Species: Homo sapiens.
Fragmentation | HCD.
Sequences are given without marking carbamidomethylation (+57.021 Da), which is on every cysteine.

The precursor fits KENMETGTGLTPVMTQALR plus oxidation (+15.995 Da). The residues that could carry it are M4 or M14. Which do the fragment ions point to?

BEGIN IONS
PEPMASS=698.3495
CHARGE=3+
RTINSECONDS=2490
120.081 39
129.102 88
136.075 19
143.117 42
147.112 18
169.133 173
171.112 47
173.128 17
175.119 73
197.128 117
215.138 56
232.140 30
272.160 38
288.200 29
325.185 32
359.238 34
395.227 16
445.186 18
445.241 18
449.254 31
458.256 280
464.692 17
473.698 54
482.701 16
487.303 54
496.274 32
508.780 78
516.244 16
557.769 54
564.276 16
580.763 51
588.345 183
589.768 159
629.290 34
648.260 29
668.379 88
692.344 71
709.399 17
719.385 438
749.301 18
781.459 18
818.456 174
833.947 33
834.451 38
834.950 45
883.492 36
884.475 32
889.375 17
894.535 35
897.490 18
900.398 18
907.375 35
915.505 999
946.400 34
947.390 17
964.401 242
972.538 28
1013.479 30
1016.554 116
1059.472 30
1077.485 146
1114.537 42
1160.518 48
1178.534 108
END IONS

site: M4 | peptide: KENM(+15.99)ETGTGLTPVMTQALR. Take y8++ at 458.256, y6 at 719.385 and y8 at 915.505: this evidence fits M4 and not M14.

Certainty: very strong
Marked peaks: {"175.119": "y1", "288.200": "y2", "359.238": "y3", "487.303": "y4", "588.345": "y5", "719.385": "y6", "818.456": "y7", "915.505": "y8", "458.256": "y8++", "1016.554": "y9", "508.780": "y9++", "648.260": "b5", "907.375": "b8", "964.401": "b9", "482.701": "b9++", "1077.485": "b10", "1178.534": "b11", "589.768": "b11++", "897.490": "y8-H2O", "449.254": "y8-H2O++", "889.375": "b8-H2O", "445.186": "b8-H2O++", "900.398": "b9-CH4SO", "946.400": "b9-H2O", "473.698": "b9-H2O++", "1059.472": "b10-H2O", "1114.537": "b11-CH4SO", "1160.518": "b11-H2O", "580.763": "b11-H2O++", "629.290": "b12-H2O++", "692.344": "precursor-H2O+++", "143.117": "internal GL-CO", "169.133": "internal PV-CO", "171.112": "internal GL", "197.128": "internal PV", "215.138": "internal LT", "272.160": "internal TGL"}